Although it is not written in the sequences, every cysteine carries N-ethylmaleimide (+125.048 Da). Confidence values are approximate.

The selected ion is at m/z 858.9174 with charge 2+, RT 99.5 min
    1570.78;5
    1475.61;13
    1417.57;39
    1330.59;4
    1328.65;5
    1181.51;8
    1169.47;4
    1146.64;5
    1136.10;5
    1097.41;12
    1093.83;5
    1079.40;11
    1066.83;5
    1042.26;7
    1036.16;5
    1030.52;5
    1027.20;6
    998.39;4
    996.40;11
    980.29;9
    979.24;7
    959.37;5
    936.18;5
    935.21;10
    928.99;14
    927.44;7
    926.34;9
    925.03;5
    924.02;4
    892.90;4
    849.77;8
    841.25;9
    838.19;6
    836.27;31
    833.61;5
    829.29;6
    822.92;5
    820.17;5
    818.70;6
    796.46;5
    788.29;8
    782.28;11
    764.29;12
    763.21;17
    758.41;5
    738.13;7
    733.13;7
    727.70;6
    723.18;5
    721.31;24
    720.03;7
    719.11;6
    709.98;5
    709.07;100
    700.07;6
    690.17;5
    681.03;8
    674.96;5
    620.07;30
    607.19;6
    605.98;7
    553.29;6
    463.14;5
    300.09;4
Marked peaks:
m/z 681.03: y6+
m/z 782.28: y7+
m/z 928.99: y8+
m/z 1042.26: y9+
m/z 1417.57: y12+
m/z 709.07: y12++
m/z 300.09: b2+
m/z 674.96: b5+
m/z 788.29: b6+
m/z 935.21: b7+
m/z 1036.16: b8+
m/z 849.77: prec-H2O++
m/z 936.18: b7+ iso1
Likeliest peptide: WLPDYLFTGGEYQK (confidence 99%)
Modifications: none
Formula: C83H113N17O23
Calculated monoisotopic mass: 1715.8195 Da
Error: +0.4 ppm
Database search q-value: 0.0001
Residues whose order the peaks leave open: W1-L2, P3-Y5, G9-K14

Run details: The peptides result from digestion with trypsin. Fragment spectra were generated by CID and measured on Orbitrap Fusion Lumos. Low-resolution MS/MS; allow 0.5 m/z on fragment masses.